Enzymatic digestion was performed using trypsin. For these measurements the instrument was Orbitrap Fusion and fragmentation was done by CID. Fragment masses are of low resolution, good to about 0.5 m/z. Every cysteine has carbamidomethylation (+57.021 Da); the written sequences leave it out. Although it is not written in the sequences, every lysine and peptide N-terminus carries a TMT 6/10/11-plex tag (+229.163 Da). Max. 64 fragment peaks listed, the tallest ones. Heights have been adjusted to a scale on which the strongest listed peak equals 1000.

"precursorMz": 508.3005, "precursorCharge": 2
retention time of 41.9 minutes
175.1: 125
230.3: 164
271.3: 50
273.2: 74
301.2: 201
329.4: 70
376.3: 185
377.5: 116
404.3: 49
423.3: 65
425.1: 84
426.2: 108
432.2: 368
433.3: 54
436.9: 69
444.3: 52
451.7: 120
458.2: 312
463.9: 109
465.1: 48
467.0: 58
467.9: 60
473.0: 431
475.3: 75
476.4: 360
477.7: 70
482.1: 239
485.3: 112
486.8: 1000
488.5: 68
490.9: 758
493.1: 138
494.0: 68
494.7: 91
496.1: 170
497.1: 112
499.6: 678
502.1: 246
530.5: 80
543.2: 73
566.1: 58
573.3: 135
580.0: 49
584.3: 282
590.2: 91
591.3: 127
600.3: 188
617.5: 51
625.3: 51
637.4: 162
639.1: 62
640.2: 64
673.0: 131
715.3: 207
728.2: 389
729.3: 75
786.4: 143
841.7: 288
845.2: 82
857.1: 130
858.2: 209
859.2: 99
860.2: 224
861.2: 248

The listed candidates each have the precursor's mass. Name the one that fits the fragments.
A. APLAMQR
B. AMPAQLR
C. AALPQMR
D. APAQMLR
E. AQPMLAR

Answer: B, AMPAQLR. Count the b and y ions that match: 4 for A, 9 for B, 5 for C, 5 for D and 4 for E.

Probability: 99%
Marked peaks: 175.1 = y1, 273.2 = a1, 301.2 = b1, 404.3 = a2, 432.2 = b2, 433.3 = b2 isotope, 499.6 = precursor-H2O++, 584.3 = y5, 600.3 = b4, 715.3 = y6, 728.2 = b5, 729.3 = b5 isotope